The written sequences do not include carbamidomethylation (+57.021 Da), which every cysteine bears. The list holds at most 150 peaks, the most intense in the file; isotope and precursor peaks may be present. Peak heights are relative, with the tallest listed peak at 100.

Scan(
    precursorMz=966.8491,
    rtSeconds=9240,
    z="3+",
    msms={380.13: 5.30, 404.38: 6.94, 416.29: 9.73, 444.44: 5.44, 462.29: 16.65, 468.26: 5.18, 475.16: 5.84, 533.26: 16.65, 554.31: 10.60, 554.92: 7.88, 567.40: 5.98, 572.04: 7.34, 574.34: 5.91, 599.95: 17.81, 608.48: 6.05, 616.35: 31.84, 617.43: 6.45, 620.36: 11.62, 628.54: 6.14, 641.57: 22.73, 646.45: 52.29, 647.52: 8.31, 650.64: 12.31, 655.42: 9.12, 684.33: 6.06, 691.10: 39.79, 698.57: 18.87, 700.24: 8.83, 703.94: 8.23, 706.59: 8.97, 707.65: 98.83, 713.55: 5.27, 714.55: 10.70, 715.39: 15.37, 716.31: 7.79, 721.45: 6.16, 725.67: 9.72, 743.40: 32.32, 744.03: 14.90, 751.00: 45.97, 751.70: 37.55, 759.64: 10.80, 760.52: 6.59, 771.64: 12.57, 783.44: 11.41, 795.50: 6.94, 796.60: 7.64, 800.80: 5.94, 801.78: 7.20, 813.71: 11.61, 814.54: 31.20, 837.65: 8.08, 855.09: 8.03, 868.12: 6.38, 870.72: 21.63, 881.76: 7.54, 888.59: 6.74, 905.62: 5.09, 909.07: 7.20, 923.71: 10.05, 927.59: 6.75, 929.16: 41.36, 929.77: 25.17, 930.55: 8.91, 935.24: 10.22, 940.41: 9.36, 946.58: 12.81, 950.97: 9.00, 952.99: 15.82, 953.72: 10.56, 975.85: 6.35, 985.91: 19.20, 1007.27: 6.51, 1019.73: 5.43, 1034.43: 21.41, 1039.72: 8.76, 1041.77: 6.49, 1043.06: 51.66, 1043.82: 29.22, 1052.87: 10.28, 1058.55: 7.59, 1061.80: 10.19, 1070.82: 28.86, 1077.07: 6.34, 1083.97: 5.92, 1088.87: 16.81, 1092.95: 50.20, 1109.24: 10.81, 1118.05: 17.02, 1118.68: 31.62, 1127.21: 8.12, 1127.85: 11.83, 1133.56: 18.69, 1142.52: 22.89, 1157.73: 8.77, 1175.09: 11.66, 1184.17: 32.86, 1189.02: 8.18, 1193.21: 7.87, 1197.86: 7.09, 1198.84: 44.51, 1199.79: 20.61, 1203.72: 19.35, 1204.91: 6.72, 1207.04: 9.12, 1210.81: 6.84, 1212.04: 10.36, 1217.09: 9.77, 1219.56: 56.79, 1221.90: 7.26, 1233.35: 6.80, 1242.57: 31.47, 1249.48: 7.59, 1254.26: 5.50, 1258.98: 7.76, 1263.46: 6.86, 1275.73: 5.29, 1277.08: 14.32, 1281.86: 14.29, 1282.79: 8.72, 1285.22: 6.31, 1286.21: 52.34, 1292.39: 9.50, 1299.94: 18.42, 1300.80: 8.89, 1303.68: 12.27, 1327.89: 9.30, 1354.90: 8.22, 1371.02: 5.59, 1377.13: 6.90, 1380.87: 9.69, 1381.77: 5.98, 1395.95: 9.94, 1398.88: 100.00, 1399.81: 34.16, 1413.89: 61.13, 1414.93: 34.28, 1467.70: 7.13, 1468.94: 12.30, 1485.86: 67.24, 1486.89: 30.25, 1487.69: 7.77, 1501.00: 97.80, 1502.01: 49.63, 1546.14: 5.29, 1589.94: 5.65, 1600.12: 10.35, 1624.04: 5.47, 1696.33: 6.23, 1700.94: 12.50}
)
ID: [Carbamyl]-DGISAEVVDLRTVSPLDIDTIIASVEK
How sure: leaning, 75%
Precursor neutral mass: 2897.525 Da
Peak identities: 416.29 is b4, 444.44 is y4-H2O, 462.29 is y4, 533.26 is y5, 599.95 is b11 2+, 616.35 is b6, 617.43 is b6 isotope, 628.54 is y6-H2O, 646.45 is y6, 647.52 is y6 isotope, 650.64 is b12 2+, 691.10 is b13-H2O 2+, 700.24 is b13 2+, 707.65 is y13 2+, 715.39 is b7, 716.31 is b7 isotope, 743.40 is b14 2+, 751.00 is y14 2+, 759.64 is y7, 760.52 is y7 isotope, 814.54 is b8, 929.16 is y17 2+, 953.72 is b18-H2O 2+, 985.91 is y18 2+, 1043.06 is y19 2+, 1061.80 is b20-H2O 2+, 1070.82 is b20 2+, 1092.95 is y20 2+, 1127.21 is b21 2+, 1142.52 is y21 2+, 1198.84 is b11, 1199.79 is b11 isotope, 1203.72 is y11, 1204.91 is y11 isotope, 1207.04 is y22 2+, 1219.56 is b23 2+, 1242.57 is y23 2+, 1371.02 is y26 2+, 1398.88 is b13, 1399.81 is b13 isotope, 1413.89 is y13, 1414.93 is y13 isotope, 1485.86 is b14, 1486.89 is b14 isotope, 1501.00 is y14, 1502.01 is y14 isotope, 1600.12 is y15, 1700.94 is y16

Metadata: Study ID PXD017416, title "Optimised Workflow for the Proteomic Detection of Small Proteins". The sample analysed here came from Bacillus subtilis subsp. subtilis str. 168. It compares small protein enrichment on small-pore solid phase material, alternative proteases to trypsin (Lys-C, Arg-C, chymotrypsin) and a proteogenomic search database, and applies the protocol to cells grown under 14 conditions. The proteins were cleaved with trypsin. Fragmentation was done with CID. Fragment m/z values are accurate only to about 0.5.